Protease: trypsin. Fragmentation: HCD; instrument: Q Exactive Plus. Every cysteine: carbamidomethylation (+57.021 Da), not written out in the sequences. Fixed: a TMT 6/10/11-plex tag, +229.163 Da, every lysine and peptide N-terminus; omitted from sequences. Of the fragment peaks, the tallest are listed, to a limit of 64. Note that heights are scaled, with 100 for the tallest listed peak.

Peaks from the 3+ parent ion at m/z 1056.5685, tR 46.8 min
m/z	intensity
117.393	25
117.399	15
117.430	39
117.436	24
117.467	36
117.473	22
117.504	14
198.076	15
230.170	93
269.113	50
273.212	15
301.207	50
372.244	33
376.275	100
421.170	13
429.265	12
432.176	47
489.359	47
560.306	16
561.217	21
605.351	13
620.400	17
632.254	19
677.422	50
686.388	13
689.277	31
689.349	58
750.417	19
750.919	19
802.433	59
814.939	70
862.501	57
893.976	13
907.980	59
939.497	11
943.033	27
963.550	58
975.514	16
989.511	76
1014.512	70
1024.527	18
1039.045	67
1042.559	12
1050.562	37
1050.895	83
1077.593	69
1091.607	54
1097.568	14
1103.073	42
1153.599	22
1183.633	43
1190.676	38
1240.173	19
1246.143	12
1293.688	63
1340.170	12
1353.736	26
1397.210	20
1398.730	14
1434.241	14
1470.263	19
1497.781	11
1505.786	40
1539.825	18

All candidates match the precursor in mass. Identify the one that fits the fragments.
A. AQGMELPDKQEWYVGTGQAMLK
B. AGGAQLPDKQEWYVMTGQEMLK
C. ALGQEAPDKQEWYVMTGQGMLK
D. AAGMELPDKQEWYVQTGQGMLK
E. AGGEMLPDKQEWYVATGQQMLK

Answer: D, AAGMELPDKQEWYVQTGQGMLK. Matching the b and y ions to the spectrum gives 7 for A, 7 for B, 12 for C, 32 for D and 6 for E.

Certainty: confident, 99%
Matched peaks:
y1: 376.275
cleaved tag: 230.170
precursor-17^3: 1050.895
b13^2: 989.511
b11^2: 814.939
b8: 1014.512
y14^2: 1077.593
b14^2: 1039.045
b6: 802.433
b12^2: 907.980
y7: 963.550
b5: 689.349
y6: 862.501
y8: 1091.607
b1: 301.207
y4: 677.422
y2: 489.359
y16^2: 1183.633
b15^2: 1103.073
y9: 1190.676
precursor-18^3: 1050.562
b2: 372.244
y10: 1353.736
b16^2: 1153.599
b10^2 13C: 750.919
y17^2: 1240.173
b10^2: 750.417
y11: 1539.825
y3: 620.400
b4: 560.306
a1: 273.212
y21^2: 1434.241
y20^2: 1398.730
b9^2: 686.388
b3: 429.265
b20^2: 1340.170
b18^2: 1246.143